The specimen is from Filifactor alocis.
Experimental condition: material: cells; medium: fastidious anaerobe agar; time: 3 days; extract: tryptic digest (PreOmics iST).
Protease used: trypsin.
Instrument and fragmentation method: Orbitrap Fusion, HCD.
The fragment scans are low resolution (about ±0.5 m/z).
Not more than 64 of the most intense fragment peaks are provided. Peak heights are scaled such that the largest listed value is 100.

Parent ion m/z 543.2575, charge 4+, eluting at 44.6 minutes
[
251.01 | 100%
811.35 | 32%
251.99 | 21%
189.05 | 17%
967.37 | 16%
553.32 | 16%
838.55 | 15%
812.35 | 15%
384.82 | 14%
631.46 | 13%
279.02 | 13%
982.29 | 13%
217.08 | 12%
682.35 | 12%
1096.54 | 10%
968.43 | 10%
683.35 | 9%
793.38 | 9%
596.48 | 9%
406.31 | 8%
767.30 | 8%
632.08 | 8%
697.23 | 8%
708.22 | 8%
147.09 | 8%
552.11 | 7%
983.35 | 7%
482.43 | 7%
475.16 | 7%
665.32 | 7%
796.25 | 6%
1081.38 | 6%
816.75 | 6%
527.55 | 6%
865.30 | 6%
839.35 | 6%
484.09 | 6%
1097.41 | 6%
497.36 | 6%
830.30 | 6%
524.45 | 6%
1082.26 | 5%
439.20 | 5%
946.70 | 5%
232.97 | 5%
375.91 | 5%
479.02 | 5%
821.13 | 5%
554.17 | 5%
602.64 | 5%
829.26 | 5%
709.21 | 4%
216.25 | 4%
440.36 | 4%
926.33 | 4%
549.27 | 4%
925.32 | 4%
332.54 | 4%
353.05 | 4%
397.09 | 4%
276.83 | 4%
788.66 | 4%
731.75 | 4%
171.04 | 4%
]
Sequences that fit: {"DYSETNHQVEGVEEGHVIK": "99%"}
Mods: none | Precursor error: +1.6 ppm | Explained intensity: 47% | Backbone bonds with an ion: 8 of 18 | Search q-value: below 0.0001 | Species: Filifactor alocis | Neutral mass: 2169.001 Da | Order not fixed by the main ion series: D1-Y2, S3-E4, T5-V9, G11-V12, G15-I18
Peak annotations: y1 (147.09) | a2 (251.01) | b2 (279.02) | y7^2+ (406.31) | y5 (553.32) | y5 isotope (554.17) | y6-NH3 (665.32) | y6 (682.35) | y7-H2O (793.38) | y7 (811.35) | y7 isotope (812.35) | b7-NH3 (830.30) | y15^2+ (838.55) | y9 (967.37) | y9 isotope (968.43) | y10 (1096.54) | y10 isotope (1097.41)